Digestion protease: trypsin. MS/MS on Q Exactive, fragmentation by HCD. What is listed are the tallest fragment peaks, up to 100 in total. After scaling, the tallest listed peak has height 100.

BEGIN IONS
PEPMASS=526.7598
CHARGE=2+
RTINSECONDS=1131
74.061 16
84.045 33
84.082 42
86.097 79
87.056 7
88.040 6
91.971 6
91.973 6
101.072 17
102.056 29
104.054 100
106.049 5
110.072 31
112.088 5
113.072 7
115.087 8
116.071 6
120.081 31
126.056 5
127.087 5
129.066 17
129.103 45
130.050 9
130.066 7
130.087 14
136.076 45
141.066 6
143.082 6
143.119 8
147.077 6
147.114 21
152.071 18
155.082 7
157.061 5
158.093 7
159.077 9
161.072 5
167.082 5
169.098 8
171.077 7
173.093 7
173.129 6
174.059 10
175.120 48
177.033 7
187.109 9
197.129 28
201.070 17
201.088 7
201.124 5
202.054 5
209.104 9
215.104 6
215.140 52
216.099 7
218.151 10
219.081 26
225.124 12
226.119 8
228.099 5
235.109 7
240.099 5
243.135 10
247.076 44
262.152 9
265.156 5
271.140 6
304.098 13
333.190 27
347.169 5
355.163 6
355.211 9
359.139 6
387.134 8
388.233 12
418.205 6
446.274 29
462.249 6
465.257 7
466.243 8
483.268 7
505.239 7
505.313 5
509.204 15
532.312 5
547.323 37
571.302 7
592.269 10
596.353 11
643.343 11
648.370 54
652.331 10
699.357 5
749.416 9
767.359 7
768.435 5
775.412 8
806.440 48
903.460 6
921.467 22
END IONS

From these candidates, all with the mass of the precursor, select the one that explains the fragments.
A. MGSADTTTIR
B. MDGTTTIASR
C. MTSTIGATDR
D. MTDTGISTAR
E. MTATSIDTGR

B = MDGTTTIASR.

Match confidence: confident
Ions assigned: y1 +R 175.120 | y2 +S 262.152 | y3 +A 333.190 | y4 +I 446.274 | y5 +T 547.323 | y6 +T 648.370 | y7 +T 749.416 | y8 +G 806.440 | y9 +D 921.467 | b2 +MD 247.076 | b3 +G 304.098 | y1-17 158.093 | y9-18 903.460 | b4-18 387.134 | a2 219.081 | T immonium 74.061 | L/I immonium 86.097 | D immonium 88.040 | M immonium 104.054 | R-17 immonium 112.088